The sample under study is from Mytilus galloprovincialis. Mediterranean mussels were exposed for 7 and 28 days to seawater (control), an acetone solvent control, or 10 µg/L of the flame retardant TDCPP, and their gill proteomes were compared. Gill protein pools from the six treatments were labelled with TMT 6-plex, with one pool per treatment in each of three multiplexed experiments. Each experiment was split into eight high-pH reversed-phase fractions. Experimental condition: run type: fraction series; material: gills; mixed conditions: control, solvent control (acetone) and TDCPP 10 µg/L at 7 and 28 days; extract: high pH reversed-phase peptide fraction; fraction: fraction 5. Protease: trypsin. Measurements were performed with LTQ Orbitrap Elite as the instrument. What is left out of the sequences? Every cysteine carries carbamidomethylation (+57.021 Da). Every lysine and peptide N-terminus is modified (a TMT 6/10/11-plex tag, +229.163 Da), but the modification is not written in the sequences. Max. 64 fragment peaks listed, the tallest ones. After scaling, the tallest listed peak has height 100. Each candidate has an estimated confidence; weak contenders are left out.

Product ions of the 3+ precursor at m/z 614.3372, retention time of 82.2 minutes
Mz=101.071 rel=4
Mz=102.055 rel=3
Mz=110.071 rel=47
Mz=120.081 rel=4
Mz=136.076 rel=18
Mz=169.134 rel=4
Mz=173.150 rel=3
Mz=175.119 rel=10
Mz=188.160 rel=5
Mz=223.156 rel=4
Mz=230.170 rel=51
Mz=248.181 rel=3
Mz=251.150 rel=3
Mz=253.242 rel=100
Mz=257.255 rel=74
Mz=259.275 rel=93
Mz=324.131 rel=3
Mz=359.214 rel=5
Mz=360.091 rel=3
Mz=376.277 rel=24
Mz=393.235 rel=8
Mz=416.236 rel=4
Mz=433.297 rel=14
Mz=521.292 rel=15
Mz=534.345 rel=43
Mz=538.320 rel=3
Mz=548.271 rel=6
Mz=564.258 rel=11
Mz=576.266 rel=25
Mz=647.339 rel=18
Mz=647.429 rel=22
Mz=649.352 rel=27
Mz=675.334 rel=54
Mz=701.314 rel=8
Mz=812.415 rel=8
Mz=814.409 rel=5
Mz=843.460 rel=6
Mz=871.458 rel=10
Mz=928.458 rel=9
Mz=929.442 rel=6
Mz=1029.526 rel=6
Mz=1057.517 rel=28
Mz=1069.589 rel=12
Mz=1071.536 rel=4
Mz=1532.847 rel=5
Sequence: EGCVPVGEHITGK, 0.99
Calculated monoisotopic mass: 1839.9919 Da
Precursor error: -1.1 ppm
Source protein: Uncharacterized protein (MGAL_10B062649, A0A8B6FMG5)
Residues: 150-162
Taxon: Mytilus galloprovincialis
Observed mass: 1839.990 Da
Stretches of unproven order: P5-V6, G7-E8
Fragment matches: [(102.055, "imm E"), (110.071, "imm H"), (230.170, "whole tag"), (324.131, "internal GEH"), (359.214, "b1"), (376.277, "y1"), (416.236, "b2"), (433.297, "y2"), (534.345, "y3"), (548.271, "a3"), (576.266, "b3"), (647.339, "a4"), (647.429, "y4"), (675.334, "b4"), (843.460, "a6"), (871.458, "b6"), (1029.526, "a8"), (1057.517, "b8")]